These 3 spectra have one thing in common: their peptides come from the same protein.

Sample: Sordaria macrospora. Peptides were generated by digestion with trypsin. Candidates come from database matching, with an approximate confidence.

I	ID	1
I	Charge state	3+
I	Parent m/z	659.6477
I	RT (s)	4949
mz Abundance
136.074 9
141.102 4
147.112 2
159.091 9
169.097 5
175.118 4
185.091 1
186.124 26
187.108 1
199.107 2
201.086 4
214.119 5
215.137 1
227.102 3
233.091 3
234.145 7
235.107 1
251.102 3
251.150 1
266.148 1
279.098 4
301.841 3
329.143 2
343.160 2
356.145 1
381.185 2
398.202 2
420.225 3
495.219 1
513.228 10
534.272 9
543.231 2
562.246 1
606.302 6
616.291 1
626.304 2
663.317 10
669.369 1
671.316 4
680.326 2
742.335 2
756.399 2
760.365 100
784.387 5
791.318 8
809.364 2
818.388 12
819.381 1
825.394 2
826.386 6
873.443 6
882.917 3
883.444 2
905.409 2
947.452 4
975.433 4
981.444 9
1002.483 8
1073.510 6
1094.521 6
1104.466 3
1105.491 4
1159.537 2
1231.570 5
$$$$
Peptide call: YDPSVNDLAEIPEEVMR (very strong)
Ions assigned:
136.074 → immonium Y
169.097 → int SV-H2O
175.118 → y1
185.091 → int PS
187.108 → int SV
199.107 → int PE-CO
201.086 → int AE
227.102 → int PE
251.102 → a2
279.098 → b2
343.160 → int NDL
356.145 → int PEE
398.202 → int PSVN
513.228 → int PSVND
534.272 → y4
562.246 → b5
663.317 → y5
760.365 → y6
791.318 → b7
873.443 → y7
975.433 → b9
1002.483 → y8
1073.510 → y9
1104.466 → b10
Another precursor seems to contribute: NVDFGTLHLYPDWWSK [z=3] - y1 147.112, b2 214.119, y2 234.145, b3 329.143, y4 606.302, y7 981.444, y8 1094.521

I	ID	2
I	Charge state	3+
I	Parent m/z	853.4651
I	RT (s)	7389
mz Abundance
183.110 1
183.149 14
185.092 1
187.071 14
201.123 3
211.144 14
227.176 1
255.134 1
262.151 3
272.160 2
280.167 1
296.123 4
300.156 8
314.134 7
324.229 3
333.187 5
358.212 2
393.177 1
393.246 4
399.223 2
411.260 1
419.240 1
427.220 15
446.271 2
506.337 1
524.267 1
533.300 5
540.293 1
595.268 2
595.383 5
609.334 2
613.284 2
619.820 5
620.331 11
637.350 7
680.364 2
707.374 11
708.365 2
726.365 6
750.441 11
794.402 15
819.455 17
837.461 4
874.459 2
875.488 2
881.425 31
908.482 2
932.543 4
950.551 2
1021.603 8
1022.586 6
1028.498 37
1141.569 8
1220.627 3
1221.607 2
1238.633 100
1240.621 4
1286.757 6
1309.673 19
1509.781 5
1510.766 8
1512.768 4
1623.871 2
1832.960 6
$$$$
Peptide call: DALPSELPIISLAPLFSSSSSLASR (very strong)
Ions assigned:
183.149 → int LP-CO
185.092 → int PS
187.071 → b2
201.123 → int IS
211.144 → int LP
227.176 → int II
262.151 → y2
272.160 → a3
296.123 → int PSE-H2O
300.156 → b3
314.134 → int PSE
324.229 → int LPI
333.187 → y3
358.212 → int PLF
411.260 → int PIIS
427.220 → int LPSE
446.271 → y4
524.267 → int PSELP
533.300 → y5
595.268 → b6-H2O
595.383 → int PIISLA
613.284 → b6
619.820 → y12²⁺
620.331 → y6
637.350 → int PSELPI
707.374 → y7
708.365 → b7-H2O
726.365 → b7
794.402 → y8
881.425 → y9
908.482 → y18-NH3²⁺
1028.498 → y10
1141.569 → y11
1220.627 → y12-H2O
1221.607 → y12-NH3
1238.633 → y12
1309.673 → y13
1509.781 → y15

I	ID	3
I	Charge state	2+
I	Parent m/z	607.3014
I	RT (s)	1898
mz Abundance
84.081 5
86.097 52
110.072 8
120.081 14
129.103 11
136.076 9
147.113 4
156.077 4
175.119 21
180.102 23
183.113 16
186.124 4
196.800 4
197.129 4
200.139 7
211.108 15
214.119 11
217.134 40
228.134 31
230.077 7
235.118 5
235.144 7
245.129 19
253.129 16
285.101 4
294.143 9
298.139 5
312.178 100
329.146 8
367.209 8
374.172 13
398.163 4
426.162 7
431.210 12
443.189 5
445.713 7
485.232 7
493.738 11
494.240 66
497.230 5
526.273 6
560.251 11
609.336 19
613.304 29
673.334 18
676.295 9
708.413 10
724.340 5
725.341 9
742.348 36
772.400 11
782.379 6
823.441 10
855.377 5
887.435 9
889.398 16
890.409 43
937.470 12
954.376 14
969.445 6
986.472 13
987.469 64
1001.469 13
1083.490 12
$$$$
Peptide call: LNPFESVDHR (very strong)
Ions assigned:
86.097 → immonium L/I
110.072 → immonium H
120.081 → immonium F
175.119 → y1
200.139 → a2
211.108 → b2-NH3
228.134 → b2
312.178 → y2
374.172 → int PFE
493.738 → y8²⁺
526.273 → y4
613.304 → y5
724.340 → y6-H2O
742.348 → y6
969.445 → y8-NH3
986.472 → y8
1083.490 → y9-NH3

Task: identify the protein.
Fe2OG dioxygenase domain-containing protein (SMACR_07612, A0A8S9A2W1).

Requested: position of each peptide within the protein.
DALPSELPIISLAPLFSSSSSLASR (31-55), LNPFESVDHR (124-133), YDPSVNDLAEIPEEVMR (144-160).

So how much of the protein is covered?
The peptides cover 52 of the 373 residues, i.e. 14%.